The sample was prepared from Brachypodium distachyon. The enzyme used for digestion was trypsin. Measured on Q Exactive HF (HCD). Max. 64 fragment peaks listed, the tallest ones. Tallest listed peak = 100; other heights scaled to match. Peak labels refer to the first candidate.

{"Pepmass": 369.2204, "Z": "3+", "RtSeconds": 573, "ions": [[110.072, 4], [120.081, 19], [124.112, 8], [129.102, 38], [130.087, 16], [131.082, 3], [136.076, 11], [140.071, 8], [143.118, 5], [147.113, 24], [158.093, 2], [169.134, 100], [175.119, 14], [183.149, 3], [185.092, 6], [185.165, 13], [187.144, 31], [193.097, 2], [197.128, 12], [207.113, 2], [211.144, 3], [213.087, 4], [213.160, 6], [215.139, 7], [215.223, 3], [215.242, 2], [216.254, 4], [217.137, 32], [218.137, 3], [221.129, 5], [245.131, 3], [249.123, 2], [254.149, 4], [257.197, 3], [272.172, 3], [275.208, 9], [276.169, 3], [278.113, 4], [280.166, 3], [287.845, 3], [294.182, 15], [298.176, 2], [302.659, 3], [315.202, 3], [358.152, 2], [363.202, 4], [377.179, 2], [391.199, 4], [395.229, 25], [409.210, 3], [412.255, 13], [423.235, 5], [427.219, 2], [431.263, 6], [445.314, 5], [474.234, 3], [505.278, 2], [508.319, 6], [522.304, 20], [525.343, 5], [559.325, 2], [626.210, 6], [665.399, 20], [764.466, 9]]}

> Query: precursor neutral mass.
From (m/z − 1.00728) × 3 we get 1104.639 Da.

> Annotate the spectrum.
147.113  y1 +K
275.208  y2 +K
445.314  y4 +GI
665.399  y6 +GY
764.466  y7 +V
431.263  y8++ +P
287.845  y8+++
245.131  b2 +LM
129.102  y1-H2O
130.087  y1-NH3
257.197  y2-H2O
217.137  a2
254.149  PVG internal
278.113  GYG internal
377.179  VGYG internal
391.199  GYGI internal
474.234  PVGYG internal
136.076  imm Y

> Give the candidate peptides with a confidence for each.
LMPVGYGIKK (99%)